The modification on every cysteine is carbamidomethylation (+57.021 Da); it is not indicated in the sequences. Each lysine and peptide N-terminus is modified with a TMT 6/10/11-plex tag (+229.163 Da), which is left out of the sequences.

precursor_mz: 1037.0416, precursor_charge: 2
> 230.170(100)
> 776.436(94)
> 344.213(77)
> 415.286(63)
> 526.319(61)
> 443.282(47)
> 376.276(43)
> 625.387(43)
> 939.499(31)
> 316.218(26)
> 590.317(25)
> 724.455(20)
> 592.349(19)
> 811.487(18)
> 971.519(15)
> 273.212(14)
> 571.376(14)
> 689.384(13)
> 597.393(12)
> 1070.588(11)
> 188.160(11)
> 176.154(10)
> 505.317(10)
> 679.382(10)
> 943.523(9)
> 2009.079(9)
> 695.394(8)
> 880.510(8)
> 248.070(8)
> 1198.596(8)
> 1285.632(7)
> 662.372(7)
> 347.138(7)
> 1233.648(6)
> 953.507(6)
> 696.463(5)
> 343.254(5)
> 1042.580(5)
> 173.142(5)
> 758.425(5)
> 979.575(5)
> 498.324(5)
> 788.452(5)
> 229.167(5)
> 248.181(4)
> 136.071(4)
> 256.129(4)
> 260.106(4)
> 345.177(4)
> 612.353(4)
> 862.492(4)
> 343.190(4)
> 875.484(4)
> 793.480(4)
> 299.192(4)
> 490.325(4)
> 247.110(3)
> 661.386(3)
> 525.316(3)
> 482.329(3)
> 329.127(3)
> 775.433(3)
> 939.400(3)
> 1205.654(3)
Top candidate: NVM[Oxidation]VVSCVYPSSEK
Posterior probability: 99%
Next best: -
Modifications: oxidation on M3
Precursor mass error: -0.1 ppm
Cleavages seen: 12 of 13
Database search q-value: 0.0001
From protein: Serine/threonine-protein phosphatase 4 regulatory subunit 2 (PPP4R2, Q9NY27)
Location: 128-141
Observed mass: 2072.069 Da
Residues the ladder does not order: C7-V8
Matched peaks: 376.276 (y1); 505.317 (y2); 592.349 (y3); 679.382 (y4); 776.436 (y5); 939.499 (y6); 1198.596 (y8); 1285.632 (y9); 344.213 (b1); 443.282 (b2); 590.317 (b3); 689.384 (b4); 788.452 (b5); 875.484 (b6); 758.425 (y5-18); 526.319 (b3-64); 625.387 (b4-64); 724.455 (b5-64); 811.487 (b6-64); 971.519 (b7-64); 1070.588 (b8-64); 1233.648 (b9-64); 316.218 (a1); 415.286 (a2); 661.386 (a4); 247.110 (int VM[Oxidation]); 248.070 (int SC); 260.106 (int CV); 329.127 (int VSC-18); 347.138 (int VSC); 230.170 (intact tag)

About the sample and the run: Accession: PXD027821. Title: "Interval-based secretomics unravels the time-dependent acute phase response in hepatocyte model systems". Sample: Homo sapiens. Sample details: material: secretome (cell culture supernatant). Protease used: trypsin. Spectra from Q Exactive.